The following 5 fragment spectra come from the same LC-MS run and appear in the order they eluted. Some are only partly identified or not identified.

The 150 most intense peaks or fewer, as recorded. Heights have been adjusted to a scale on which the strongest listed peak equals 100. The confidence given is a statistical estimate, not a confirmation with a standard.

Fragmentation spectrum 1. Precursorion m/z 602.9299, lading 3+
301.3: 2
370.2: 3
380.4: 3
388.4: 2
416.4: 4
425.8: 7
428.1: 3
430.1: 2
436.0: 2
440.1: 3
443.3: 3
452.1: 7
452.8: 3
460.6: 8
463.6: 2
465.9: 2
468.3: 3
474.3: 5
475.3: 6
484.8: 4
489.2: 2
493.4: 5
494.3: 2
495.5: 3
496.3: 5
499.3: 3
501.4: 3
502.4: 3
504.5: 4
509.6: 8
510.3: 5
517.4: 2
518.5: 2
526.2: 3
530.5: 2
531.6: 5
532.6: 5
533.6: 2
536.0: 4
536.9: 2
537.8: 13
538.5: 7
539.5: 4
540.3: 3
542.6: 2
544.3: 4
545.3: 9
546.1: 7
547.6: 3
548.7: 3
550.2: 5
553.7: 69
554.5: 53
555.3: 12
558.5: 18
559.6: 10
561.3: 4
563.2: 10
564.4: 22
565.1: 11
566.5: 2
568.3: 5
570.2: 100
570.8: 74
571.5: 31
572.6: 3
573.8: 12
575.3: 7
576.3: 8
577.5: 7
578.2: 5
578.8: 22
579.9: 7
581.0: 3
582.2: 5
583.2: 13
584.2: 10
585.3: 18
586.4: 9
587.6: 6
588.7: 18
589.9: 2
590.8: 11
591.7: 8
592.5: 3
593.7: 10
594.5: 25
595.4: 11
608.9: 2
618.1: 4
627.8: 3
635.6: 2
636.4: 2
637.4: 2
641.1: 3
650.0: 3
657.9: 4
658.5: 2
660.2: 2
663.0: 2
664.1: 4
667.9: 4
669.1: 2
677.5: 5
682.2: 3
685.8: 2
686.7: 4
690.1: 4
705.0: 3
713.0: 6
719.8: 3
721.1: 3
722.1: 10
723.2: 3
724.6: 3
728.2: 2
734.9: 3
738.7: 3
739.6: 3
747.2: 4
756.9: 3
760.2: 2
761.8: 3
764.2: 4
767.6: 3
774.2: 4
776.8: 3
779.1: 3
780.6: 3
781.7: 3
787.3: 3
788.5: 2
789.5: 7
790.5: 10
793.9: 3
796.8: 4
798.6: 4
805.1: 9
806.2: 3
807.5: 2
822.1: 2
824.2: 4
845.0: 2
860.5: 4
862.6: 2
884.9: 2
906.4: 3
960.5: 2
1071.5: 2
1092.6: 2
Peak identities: none
Ranked matches: no confident match

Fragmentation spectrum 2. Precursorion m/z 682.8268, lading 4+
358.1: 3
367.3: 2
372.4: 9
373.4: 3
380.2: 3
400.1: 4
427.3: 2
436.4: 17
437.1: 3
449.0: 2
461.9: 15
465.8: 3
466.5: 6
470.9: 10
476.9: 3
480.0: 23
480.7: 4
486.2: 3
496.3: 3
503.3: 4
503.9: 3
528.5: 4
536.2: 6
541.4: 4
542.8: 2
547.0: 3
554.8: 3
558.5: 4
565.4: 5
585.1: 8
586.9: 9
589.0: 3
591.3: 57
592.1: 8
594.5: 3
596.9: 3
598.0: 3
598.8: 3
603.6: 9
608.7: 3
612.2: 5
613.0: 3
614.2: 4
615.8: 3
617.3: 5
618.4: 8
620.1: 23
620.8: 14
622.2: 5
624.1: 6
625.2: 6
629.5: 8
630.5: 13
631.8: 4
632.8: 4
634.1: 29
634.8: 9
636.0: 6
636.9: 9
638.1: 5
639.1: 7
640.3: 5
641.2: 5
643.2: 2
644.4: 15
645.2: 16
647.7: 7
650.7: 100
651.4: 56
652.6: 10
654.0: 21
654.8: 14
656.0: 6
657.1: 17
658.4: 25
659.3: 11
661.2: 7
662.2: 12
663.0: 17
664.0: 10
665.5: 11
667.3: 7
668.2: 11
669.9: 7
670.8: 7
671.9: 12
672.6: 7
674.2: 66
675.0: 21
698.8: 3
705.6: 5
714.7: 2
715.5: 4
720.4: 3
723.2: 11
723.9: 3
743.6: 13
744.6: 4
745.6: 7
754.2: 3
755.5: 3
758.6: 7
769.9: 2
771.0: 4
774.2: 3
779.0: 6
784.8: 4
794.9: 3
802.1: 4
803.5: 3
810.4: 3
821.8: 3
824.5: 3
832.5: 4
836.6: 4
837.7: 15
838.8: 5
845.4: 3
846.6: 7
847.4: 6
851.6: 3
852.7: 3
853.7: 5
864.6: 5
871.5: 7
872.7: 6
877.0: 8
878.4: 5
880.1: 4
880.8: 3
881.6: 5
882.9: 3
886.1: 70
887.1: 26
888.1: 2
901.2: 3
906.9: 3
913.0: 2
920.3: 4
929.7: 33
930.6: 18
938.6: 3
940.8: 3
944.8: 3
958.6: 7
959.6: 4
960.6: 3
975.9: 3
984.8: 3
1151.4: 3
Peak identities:
| m/z | ion |
|---|---|
| 837.7 | y14^2 |
| 886.1 | y15^2 |
| 591.3 | y15^3 |
| 929.7 | y16^2 |
| 663.0 | y17^3 |
| 630.5 | b6 |
| 743.6 | b7 |
| 372.4 | b7^2 |
| 436.4 | b8^2 |
| 958.6 | b9 |
| 480.0 | b9^2 |
| 832.5 | y7-98 |
| 650.7 | b13^2 or y10^2 |
| 658.4 | p-98^4 |
| 744.6 | b7 13C |
| 959.6 | b9 13C |
Ranked matches: {"TARPFGIQSPGTSQIEQS(ph)PM(ox)MGRR": "25%", "TARPFGIQSPGTSQIEQS(ph)PMM(ox)GRR": "25%", "other": "50%"}
Same sequence; the site is what is uncertain.

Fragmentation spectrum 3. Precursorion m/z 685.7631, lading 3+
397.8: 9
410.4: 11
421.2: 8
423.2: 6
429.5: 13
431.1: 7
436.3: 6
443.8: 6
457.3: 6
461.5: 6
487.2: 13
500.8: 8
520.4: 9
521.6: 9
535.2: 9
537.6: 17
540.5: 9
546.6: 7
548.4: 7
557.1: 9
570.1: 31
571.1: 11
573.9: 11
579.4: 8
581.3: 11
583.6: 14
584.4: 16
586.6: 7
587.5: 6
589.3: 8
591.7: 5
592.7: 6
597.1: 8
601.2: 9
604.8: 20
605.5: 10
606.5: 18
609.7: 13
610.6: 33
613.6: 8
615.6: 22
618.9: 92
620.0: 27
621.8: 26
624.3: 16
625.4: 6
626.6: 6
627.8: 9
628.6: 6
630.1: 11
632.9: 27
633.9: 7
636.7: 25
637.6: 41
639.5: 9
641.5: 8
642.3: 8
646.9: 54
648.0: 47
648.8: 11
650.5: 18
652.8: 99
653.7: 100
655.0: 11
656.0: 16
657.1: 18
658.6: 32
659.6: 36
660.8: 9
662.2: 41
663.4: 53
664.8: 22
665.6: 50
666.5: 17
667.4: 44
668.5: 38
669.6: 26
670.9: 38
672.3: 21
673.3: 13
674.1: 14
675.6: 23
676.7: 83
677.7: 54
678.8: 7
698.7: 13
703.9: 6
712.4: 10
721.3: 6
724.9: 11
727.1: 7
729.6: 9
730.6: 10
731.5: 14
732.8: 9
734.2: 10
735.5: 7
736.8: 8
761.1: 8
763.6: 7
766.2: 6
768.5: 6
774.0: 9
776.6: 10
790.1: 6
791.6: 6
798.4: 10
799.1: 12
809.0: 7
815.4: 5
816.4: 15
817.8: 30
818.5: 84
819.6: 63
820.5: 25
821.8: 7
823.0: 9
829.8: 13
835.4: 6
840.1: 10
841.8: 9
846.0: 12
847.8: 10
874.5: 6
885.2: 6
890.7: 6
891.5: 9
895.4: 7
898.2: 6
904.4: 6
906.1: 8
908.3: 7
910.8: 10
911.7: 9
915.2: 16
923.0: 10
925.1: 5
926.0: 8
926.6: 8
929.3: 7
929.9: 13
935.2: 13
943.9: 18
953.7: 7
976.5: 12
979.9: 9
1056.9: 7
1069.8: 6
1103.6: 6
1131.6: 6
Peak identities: none
Ranked matches: unknown

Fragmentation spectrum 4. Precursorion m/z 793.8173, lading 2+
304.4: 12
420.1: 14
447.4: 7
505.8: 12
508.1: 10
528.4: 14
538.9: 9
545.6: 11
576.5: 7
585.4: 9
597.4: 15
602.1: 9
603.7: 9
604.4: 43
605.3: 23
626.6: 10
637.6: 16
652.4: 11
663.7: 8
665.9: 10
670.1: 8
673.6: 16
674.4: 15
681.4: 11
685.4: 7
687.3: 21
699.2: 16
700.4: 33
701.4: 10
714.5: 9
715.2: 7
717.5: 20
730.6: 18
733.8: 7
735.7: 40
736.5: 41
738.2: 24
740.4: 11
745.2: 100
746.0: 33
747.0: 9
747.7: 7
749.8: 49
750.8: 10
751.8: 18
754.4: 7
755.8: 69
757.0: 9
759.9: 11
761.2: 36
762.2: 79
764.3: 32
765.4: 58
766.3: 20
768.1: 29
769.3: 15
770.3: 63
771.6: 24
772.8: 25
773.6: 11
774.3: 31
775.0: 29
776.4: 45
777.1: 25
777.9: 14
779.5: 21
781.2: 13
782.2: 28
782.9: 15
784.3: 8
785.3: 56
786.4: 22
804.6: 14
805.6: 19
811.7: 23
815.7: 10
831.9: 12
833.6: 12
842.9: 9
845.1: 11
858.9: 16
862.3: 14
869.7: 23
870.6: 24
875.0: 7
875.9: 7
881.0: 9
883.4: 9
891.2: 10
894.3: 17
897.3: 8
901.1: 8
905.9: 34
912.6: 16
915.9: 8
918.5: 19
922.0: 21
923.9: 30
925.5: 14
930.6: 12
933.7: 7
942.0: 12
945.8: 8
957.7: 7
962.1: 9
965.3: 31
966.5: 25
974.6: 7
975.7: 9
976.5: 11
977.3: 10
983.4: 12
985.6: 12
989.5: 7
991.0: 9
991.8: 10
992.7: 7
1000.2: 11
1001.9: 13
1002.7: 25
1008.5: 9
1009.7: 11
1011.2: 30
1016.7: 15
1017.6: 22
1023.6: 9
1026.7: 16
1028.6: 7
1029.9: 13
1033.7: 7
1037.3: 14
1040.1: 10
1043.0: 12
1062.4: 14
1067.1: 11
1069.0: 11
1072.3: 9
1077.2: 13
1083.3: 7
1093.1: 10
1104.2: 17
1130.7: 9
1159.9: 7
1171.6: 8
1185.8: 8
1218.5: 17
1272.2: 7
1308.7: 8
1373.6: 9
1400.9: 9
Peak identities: none
Ranked matches: unassigned

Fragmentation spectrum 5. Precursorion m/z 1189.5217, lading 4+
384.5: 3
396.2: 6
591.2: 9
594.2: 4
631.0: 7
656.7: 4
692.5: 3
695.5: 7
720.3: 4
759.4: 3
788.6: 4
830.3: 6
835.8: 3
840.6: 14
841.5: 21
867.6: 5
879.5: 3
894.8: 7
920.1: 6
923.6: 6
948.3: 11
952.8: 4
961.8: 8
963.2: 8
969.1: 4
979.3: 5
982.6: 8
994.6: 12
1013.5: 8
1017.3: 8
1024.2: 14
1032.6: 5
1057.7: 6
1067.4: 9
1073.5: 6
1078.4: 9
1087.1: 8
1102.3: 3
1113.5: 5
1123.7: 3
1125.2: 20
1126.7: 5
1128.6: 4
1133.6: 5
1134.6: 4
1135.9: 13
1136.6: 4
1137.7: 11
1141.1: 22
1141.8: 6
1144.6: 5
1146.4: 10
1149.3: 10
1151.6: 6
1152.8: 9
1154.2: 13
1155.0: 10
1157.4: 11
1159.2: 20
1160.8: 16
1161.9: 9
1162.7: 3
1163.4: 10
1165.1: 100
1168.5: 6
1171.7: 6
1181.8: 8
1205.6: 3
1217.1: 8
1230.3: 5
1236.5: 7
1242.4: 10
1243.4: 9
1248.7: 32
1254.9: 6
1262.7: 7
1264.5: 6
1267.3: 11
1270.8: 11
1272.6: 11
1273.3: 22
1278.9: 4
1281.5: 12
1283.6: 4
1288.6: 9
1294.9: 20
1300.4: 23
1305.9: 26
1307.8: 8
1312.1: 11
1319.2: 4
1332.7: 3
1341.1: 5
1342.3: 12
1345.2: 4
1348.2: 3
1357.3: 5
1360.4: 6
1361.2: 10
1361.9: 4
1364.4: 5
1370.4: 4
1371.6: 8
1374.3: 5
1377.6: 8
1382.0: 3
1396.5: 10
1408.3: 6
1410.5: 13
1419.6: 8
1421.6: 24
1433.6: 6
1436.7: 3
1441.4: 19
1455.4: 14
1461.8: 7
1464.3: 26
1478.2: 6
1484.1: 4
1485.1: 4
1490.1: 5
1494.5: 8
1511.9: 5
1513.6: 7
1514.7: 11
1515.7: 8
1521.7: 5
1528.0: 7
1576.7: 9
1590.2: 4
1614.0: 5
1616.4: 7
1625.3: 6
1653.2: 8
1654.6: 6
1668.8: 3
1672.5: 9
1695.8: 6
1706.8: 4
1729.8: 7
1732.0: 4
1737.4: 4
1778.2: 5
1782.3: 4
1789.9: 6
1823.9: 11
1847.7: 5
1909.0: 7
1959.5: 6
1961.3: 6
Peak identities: none
Ranked matches: no reliable match

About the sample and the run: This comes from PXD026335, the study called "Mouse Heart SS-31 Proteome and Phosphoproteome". The sample was obtained from Mus musculus. Hearts ground in liquid nitrogen, lysed in 8 M urea, reduced, alkylated and trypsin-digested, then desalted on tC18. Phosphopeptides enriched by Fe-IMAC; nanoLC C18 90 min gradient on an Orbitrap Velos, top-20 CID data-dependent acquisition. The sample: material: heart; extract: phosphopeptide enrichment (Fe-IMAC); method: LTQ Orbitrap Velos, CID ion trap MS/MS. Proteolytic enzyme: trypsin. Fragmentation mode: CID. Fragment m/z values are accurate only to about 0.5.